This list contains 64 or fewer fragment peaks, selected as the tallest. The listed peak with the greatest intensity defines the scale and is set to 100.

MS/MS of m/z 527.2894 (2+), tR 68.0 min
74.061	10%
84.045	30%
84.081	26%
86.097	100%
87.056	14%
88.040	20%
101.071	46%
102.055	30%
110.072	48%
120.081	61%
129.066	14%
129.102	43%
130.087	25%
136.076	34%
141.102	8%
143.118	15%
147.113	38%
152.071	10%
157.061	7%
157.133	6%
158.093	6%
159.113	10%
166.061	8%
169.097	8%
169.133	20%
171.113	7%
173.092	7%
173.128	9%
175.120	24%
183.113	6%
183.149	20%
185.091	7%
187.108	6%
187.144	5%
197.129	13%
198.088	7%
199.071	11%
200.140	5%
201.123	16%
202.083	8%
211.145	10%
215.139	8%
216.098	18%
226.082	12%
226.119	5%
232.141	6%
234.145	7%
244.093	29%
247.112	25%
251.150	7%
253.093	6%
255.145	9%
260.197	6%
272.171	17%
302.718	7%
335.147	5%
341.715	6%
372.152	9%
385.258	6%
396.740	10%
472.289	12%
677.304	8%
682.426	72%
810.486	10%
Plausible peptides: {"NEQPLSIPR": 0.99}
Formula: C45H76N14O15
Theoretical neutral mass: 1052.5615 Da
Precursor mass error: +2.6 ppm
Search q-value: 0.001
Source protein: RING-type E3 ubiquitin transferase (CELE_F10D7.5, Q7JP67)
Position in protein: 427-435
Taxon: Caenorhabditis elegans
Residues the ladder does not order: N1-E2, P4-L5
Peak labels:
m/z 84.045: imm(E-H2O)
m/z 86.097: imm(L/I)
m/z 87.056: a1
m/z 101.071: imm(Q)
m/z 102.055: imm(E)
m/z 158.093: y1-NH3
m/z 175.120: y1
m/z 216.098: a2
m/z 226.082: b2-H2O
m/z 244.093: b2
m/z 255.145: y2-NH3
m/z 272.171: y2
m/z 341.715: y6++
m/z 372.152: b3
m/z 385.258: y3
m/z 396.740: y7-H2O++
m/z 472.289: y4
m/z 682.426: y6
m/z 810.486: y7

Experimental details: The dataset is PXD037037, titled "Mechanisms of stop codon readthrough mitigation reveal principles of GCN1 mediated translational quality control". Species in the dataset: Caenorhabditis elegans and Homo sapiens. Proteolysis: trypsin. Setup: Q Exactive HF, HCD.